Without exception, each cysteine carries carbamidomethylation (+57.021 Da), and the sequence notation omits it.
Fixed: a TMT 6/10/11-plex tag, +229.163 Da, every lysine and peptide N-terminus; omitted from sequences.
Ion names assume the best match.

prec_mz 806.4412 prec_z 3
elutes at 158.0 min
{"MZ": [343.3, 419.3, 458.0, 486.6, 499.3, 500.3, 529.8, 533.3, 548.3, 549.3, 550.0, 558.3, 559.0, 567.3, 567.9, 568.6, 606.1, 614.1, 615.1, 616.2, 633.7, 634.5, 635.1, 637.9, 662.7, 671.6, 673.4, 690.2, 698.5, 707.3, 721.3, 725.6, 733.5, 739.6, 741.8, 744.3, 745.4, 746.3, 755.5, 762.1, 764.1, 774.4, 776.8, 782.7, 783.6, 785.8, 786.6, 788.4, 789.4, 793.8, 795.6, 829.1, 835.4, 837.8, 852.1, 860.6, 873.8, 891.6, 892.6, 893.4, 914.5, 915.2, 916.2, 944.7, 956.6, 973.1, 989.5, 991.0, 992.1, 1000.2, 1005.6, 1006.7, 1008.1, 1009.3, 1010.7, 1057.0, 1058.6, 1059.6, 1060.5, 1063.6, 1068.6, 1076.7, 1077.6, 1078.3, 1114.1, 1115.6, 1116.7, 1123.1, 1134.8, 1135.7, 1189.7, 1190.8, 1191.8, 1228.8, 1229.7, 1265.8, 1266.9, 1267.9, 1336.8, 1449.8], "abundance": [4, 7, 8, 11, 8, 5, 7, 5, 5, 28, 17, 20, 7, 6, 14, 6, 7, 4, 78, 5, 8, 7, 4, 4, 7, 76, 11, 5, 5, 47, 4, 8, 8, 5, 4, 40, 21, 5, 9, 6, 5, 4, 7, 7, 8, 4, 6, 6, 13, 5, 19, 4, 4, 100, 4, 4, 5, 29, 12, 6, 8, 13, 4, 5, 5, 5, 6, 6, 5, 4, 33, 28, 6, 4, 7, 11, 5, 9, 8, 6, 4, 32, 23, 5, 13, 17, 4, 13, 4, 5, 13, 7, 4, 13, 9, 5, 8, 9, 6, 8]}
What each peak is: 419.3 -> y3 +LMR, 548.3 -> y4 +E, 744.3 -> y6 +PV, 891.6 -> y7 +F, 1005.6 -> y8 +N, 1076.7 -> y9 +A, 1189.7 -> y10 +I, 343.3 -> b1 +I, 558.3 -> b3 +NT, 673.4 -> b4 +D, 786.6 -> b5 +L, 914.5 -> b6 +Q, 486.6 -> b7^2 +G, 1115.6 -> b9 +SG, 1228.8 -> b10 +L, 615.1 -> b10^2, 671.6 -> b11^2 +I, 707.3 -> b12^2 +A, 837.8 -> b14^2 +NF, 1057.0 -> b18^2, 1059.6 -> y9-17, 745.4 -> y6 iso1, 892.6 -> y7 iso1, 1077.6 -> y9 iso1, 1116.7 -> b9 iso1, 1190.8 -> y10 iso1, 1229.7 -> b10 iso1
Top hit: INTDLQGSGLIANFPVELMR
Assignment confidence: very high
Other possibilities: none close
Modifications: only the fixed ones
Molecular formula: C104[13C]4H178N27[15N]O32S
Mass error: +1.3 ppm
Explained intensity: 56%
Backbone bonds with an ion: 15 of 19
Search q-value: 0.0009
Source protein: non-specific serine/threonine protein kinase (PAPYR_9921, A0ABQ8U793)
Protein positions: 2344-2363
Precursor neutral mass: 2416.302 Da

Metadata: Material from Paratrimastix pyriformis was analysed. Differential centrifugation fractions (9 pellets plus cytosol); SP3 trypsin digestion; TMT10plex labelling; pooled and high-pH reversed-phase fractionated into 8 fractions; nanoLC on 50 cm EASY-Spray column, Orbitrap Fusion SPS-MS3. Recorded for this sample: material: cells; tmt channels: differential centrifugation subcellular fractions (LOPIT). Digestion was done with trypsin. The fragmentation method was CID, and the measurements were made on Orbitrap Fusion. MS2 resolution: low (0.5 m/z tolerance).